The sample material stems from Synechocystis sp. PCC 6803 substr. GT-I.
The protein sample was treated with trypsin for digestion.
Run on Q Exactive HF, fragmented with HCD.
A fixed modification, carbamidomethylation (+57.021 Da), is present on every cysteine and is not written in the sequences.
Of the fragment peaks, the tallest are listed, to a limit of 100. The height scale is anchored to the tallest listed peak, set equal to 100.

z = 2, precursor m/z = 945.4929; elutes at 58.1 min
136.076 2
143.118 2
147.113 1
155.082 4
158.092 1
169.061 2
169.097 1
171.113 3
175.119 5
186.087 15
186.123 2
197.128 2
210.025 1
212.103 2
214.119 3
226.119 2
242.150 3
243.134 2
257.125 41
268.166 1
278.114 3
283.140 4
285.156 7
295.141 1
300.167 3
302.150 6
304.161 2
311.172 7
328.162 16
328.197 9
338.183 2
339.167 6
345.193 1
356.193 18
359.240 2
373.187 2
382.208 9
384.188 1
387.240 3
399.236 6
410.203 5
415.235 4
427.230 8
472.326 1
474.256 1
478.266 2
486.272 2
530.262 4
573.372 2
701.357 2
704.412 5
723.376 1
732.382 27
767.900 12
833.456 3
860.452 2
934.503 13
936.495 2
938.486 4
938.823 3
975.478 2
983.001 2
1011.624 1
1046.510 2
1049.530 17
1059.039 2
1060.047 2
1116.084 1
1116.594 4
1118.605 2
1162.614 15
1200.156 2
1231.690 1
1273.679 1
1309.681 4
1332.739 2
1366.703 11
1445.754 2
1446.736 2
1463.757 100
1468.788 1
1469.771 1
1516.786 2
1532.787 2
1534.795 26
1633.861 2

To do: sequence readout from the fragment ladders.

The precursor ion at m/z 945.4929 carries charge 2+, so its neutral mass is 1888.971 Da.

Stepping through the y ions from the C-terminus, beginning from water plus a proton (19.018):
y1 175.119: +156.101 = R
y3 359.240: +184.121 = a gap consistent with A + L/I
y4 472.326: +113.086 = L/I
y5 573.372: +101.046 = T
y6 704.412: +131.040 = M
y7 833.456: +129.044 = E
y8 934.503: +101.047 = T
y9 1049.530: +115.027 = D
y10 1162.614: +113.084 = L/I
y11 1309.681: +147.067 = F
y12 1366.703: +57.022 = G
y13 1463.757: +97.054 = P
y14 1534.795: +71.038 = A
y15 1633.861: +99.066 = V
Spacing between the final y ion and MH+: 256.12 = a gap consistent with Q + Q

Reading the b ions from the N-terminus, with a proton (1.007) as the start:
b2 186.087: +185.080 = a gap consistent with A + N, or G + Q
b3 257.125: +71.038 = A
b4 356.193: +99.068 = V
b5 427.230: +71.037 = A

What the steps support is <gap 185.080>AVAPGFLDTEMTL<gap 184.121>R; they leave the rest open. L stands for leucine or isoleucine, which have the same mass.

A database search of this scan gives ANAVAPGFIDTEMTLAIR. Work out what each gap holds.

AN accounts for the 185.080 gap (calc. 185.080).
AI accounts for the 184.121 gap (calc. 184.121).
The peptide's calculated mass is 1888.972 Da.

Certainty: 0.99
Marked peaks: y13+ at 1463.76; b3+ at 257.13; y13++ at 732.38; y14+ at 1534.80; b4+ at 356.19; y9+ at 1049.53; y10+ at 1162.61; b2+ at 186.09; y8+ at 934.50; y14++ at 767.90; y12+ at 1366.70; a4+ at 328.20; b5+ at 427.23; int NAV at 285.16; int PGF at 302.15; b4-NH3+ at 339.17; a5+ at 399.24; b5-NH3+ at 410.20; y1+ at 175.12; y6+ at 704.41; y11+ at 1309.68; int PG at 155.08; int PGFID at 530.26; int PGFI at 415.24; y7+ at 833.46; int AV at 171.11; int AVA at 242.15; int AV-CO at 143.12; y5+ at 573.37; y15+ at 1633.86; y3+ at 359.24; int APG at 226.12; y13-NH3+ at 1446.74; b2-NH3+ at 169.06; y14-H2O+ at 1516.79; int APGF at 373.19; y13-H2O+ at 1445.75; prec-H2O++ at 936.50; b4-H2O+ at 338.18; int VAP at 268.17; y4+ at 472.33; int AP at 169.10; a2+ at 158.09; y13-H2O++ at 723.38